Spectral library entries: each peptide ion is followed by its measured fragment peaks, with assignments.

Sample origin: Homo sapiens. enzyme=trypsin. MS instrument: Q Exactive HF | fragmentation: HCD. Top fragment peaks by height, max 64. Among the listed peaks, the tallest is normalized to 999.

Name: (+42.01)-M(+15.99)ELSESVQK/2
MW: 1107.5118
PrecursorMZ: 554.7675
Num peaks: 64
101.072 210 immonium Q
102.056 159 immonium E
110.072 463
120.082 663
123.081 202
129.103 479 y1-H2O
130.087 310 y1-NH3
136.076 671
143.118 999
147.113 494 y1
157.134 615
169.134 139
171.114 336
173.129 316
175.120 527
185.130 551
190.054 842 b1
197.130 171
201.124 364
202.084 209
213.088 209
229.118 181
233.132 137
234.123 354
244.167 266
256.168 125
258.145 174 y2-NH3
261.129 122
271.105 186
275.172 150 y2
286.166 132
291.166 133
295.116 498
298.213 163
304.163 151
319.097 200 b2
326.173 126
359.244 133
438.238 227
461.273 137 y4
474.242 141
474.736 215
564.778 267
567.279 370
571.323 585
599.292 209
620.315 187
666.348 910
677.350 333 y6
707.350 548
708.370 248
710.333 149
712.376 281
746.417 156
747.418 193
781.375 155
790.442 140
811.451 270
820.433 181
845.485 119
847.505 161
907.468 272
919.481 293 y8
923.449 204
Certainty: firm